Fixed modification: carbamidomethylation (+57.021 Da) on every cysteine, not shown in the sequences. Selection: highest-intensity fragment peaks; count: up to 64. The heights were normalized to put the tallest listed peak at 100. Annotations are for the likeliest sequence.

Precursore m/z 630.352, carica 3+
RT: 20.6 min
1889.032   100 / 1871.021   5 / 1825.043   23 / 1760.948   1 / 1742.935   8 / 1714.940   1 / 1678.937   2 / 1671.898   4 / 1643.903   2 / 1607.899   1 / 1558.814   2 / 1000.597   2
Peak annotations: [(1000.597, "y8"), (1558.814, "b12"), (1671.898, "b13"), (1742.935, "b14"), (1714.940, "y14-18"), (1607.899, "b13-64"), (1678.937, "b14-64"), (1643.903, "a13"), (1889.032, "prec")]
Assignment: RM[Oxidation]KEAKEKRQEQIAK, 90%
Modifications: oxidation on M2; Formula: C78H141N27O25S; Calculated monoisotopic mass: 1888.0313 Da; Matched intensity: 80%; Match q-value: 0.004; Measured neutral mass: 1888.034 Da; Order not shown by the fragments: R1-E7, K8-Q12

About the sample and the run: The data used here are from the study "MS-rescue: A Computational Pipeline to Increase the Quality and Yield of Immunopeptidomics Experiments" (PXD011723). The sample analysed here came from Homo sapiens. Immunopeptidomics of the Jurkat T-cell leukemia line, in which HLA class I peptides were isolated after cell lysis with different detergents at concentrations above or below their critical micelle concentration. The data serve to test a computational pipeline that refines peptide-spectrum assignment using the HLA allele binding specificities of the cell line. The sample: strain: Jurkat; material: cells; health: T-cell acute lymphoblastic leukemia; treatment: lysis with Triton X-100; dose: 0.113% (w/v); detergent concentration: high relative to critical micelle concentration; extract: HLA class I immunoprecipitation (W6/32); fraction: pooled odd fractions. Enzyme field: none; sample not digested. Instrument for these spectra: Orbitrap Fusion Lumos.